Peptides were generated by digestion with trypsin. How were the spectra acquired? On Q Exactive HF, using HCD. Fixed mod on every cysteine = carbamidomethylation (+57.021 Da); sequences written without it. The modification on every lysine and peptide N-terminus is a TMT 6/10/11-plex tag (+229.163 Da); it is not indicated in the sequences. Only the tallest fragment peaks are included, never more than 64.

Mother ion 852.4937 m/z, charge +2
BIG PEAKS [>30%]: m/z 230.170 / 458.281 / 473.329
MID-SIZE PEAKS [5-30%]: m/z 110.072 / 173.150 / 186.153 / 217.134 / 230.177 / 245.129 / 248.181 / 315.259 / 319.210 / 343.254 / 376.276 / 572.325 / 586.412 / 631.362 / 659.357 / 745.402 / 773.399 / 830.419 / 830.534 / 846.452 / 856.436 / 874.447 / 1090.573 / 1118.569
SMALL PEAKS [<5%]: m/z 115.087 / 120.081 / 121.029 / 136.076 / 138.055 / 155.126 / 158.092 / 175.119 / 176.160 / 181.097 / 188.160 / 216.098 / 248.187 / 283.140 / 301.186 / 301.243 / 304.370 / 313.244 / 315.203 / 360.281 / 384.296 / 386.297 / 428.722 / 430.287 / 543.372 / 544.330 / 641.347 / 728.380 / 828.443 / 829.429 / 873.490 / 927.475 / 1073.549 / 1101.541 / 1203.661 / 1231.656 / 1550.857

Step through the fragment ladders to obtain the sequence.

Since the precursor at m/z 852.4937 has charge 2+, its neutral mass is 1702.973 Da.

y series from the C-terminal end, starting value H2O + H+ (19.018):
y1 376.276: +357.258 = K(+229.16)
y2 473.329: +97.053 = P
y3 586.412: +113.083 = L/I
y5 830.534: +244.122 = a gap (could be F + P, or L/I + M, in either order)
What remains between the final y ion and the whole peptide (MH+)? 873.45 = residues not identified by this step

b ions in order from the N-terminus, measured from a proton (1.007):
b1 343.254: +342.247 = L/I with the terminal +229.16
b2 458.281: +115.027 = D
b3 572.325: +114.044 = N
b4 659.357: +87.032 = S
b5 773.399: +114.042 = N
b6 874.447: +101.048 = T
b8 1118.569: +244.122 = a gap (could be F + P, or L/I + M, in either order)
b9 1231.656: +113.087 = L/I
Step from the final b ion to the whole peptide (MH+ - H2O): 454.31 = a gap (could be K(+229.16) + P, in either order)

Combined: LDNSNT[244.122 Da]LPK. These steps give only the mass of each gap. Mass does not tell L from I, so L stands for either.

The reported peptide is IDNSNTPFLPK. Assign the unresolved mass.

244.122: PF, 244.121 by calculation
Its calculated mass is 1702.966 Da, and the precursor gives 1702.973.

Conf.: 99%
Explained peaks:
- 120.081: immonium F
- 216.098: internal NT
- 217.134: internal PF-CO
- 230.170: whole tag
- 245.129: internal PF
- 315.259: a1
- 343.254: b1
- 376.276: y1
- 430.287: a2
- 458.281: b2
- 473.329: y2
- 544.330: a3
- 572.325: b3
- 586.412: y3
- 631.362: a4
- 641.347: b4-H2O
- 659.357: b4
- 745.402: a5
- 773.399: b5
- 830.534: y5
- 846.452: a6
- 856.436: b6-H2O
- 874.447: b6
- 1090.573: a8
- 1101.541: b8-NH3
- 1118.569: b8
- 1203.661: a9
- 1231.656: b9